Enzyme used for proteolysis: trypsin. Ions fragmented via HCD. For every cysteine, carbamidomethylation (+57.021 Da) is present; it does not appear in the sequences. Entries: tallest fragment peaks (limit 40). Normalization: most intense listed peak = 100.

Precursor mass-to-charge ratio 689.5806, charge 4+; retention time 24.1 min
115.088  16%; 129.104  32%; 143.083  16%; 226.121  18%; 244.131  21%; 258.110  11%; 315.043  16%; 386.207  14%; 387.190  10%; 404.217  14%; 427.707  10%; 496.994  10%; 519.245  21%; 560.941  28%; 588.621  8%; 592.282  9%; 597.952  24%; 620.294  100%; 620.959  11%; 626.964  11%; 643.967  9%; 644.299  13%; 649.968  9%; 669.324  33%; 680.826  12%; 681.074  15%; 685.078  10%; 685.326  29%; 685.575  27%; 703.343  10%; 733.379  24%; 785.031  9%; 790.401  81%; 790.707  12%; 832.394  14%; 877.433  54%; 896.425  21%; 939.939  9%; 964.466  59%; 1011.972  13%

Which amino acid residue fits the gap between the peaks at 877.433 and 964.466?
Subtraction gives 87.033, which matches the residue mass of serine (S) (87.032).

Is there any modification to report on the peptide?
No modification to report.

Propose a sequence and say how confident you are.
AADKPADQGAEKHEGTGQSSGITDQEK
Est. probability: 99%

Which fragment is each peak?
ion	m/z
y3	404.217
y4	519.245
y5	620.294
y6	733.379
y7	790.401
y8	877.433
y9	964.466
y23+++	790.707
b2	143.083
b3	258.110
b4	386.207
b7	669.324
b9++	427.707
b17++	832.394
b18++	896.425
b18+++	597.952
b19++	939.939
b19+++	626.964
b21++	1011.972
y1-H2O	129.104
y3-NH3	387.190
a2	115.088
prec-H2O++++	685.078
prec-NH3++++	685.326
int. DK	244.131
prec-NH3++++ M+1	685.575